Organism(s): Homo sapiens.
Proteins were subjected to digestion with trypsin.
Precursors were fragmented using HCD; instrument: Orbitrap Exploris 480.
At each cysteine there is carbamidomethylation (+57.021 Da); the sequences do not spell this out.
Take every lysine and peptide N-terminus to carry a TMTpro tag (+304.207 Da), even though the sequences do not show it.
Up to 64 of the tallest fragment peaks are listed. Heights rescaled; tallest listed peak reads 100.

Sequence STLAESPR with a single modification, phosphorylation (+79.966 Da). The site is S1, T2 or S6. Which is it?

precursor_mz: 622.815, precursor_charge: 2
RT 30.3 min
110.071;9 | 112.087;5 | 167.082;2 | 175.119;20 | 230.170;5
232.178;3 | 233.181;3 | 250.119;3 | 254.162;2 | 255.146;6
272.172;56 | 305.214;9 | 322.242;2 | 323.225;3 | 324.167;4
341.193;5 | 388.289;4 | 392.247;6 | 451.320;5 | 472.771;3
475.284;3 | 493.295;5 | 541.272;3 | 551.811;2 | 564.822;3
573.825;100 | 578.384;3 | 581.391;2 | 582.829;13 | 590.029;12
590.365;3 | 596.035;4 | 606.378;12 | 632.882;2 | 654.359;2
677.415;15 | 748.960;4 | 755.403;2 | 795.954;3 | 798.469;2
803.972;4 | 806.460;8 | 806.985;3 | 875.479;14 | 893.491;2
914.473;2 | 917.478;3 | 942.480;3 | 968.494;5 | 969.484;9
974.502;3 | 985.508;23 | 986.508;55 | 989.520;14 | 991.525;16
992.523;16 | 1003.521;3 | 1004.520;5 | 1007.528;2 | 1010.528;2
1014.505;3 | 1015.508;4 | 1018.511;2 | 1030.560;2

Position of the modification: S6. Written out: STLAES[Phospho]PR. Evidence: b3 at 606.378, b4 at 677.415 and b5 at 806.460. Fits S6. Does not fit T2. Evidence: b3 at 606.378, b4 at 677.415 and b5 at 806.460. Fits S6. Does not fit S1.

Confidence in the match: almost certain
Identified fragments: {"175.119": "y1", "272.172": "y2", "392.247": "b1", "493.295": "b2", "606.378": "b3", "677.415": "b4", "806.460": "b5", "254.162": "y2-H2O", "255.146": "y2-NH3", "341.193": "y3-H3PO4", "541.272": "y5-H3PO4", "654.359": "y6-H3PO4", "755.403": "y7-H3PO4", "475.284": "b2-H2O", "875.479": "b6-H3PO4", "578.384": "a3", "573.825": "prec-H3PO4²⁺", "112.087": "imm(R-NH3)", "305.214": "cleaved tag"}